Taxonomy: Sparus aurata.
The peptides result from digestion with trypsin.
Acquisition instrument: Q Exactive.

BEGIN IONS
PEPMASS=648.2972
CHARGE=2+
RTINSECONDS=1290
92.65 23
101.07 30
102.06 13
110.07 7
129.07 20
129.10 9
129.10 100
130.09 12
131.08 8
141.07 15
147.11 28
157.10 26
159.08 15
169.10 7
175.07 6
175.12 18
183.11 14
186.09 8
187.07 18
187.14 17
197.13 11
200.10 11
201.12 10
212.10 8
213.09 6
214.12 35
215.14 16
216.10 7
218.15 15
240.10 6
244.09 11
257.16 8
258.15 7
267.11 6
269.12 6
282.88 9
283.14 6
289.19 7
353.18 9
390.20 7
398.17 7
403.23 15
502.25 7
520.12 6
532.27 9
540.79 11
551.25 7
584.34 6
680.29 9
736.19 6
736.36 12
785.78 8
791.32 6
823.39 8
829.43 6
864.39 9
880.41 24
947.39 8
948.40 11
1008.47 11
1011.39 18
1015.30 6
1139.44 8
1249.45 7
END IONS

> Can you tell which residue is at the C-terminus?
K (lysine).

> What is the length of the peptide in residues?
15 residues in total.

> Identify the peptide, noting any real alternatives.
GTEGAGSGFEGGAAK [99%]

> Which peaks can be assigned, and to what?
* 102.06 = immonium E
* 129.10 = y1-H2O
* 130.09 = y1-NH3
* 131.08 = a2
* 141.07 = b2-H2O
* 147.11 = y1
* 159.08 = b2
* 186.09 = int. GAG
* 200.10 = int. GAA
* 201.12 = y2-NH3
* 216.10 = int. AGS
* 218.15 = y2
* 244.09 = int. EGG
* 289.19 = y3
* 398.17 = b5-H2O
* 403.23 = y5
* 532.27 = y6
* 736.36 = y8
* 823.39 = y9
* 880.41 = y10
* 1008.47 = y12

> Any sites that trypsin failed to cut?
Zero.

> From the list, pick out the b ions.
b2.